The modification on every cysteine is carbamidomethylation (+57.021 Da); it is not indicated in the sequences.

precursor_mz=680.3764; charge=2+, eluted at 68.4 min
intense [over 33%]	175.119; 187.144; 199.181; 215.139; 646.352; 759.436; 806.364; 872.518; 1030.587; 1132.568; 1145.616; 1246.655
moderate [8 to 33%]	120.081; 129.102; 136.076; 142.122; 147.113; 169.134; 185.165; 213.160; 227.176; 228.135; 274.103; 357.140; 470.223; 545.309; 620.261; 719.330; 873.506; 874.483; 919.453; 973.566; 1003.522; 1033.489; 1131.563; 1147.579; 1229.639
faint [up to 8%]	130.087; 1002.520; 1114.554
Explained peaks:
175.119 → y1
545.309 → y4
646.352 → y5
759.436 → y6
872.518 → y7
973.566 → y8
1030.587 → y9
1145.616 → y10
1246.655 → y11
215.139 → b2
1229.639 → y11-17
470.223 → b5-18
187.144 → a2
199.181 → int(LL-28)
227.176 → int(LL)
274.103 → int(TDG)
Best candidate: ITDGTLLTQIER (near certain)
Modified residues: none
Formula: C58H102N16O21
Monoisotopic mass: 1358.7405 Da
Error: -1.7 ppm
Intensity explained: 57%
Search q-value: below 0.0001
From protein: Protein kinase domain-containing protein (A0A3Q7EUR6)
Measured neutral mass: 1358.738 Da
Residues the ladder does not order: Q9-E11

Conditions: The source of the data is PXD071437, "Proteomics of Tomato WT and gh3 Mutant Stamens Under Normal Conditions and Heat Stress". The sample was taken from Solanum lycopersicum. Stamens ground, lysed in SDT buffer, FASP tryptic digestion, nano-UPLC coupled to Q Exactive Plus orbitrap mass spectrometer. Digestion was done with trypsin.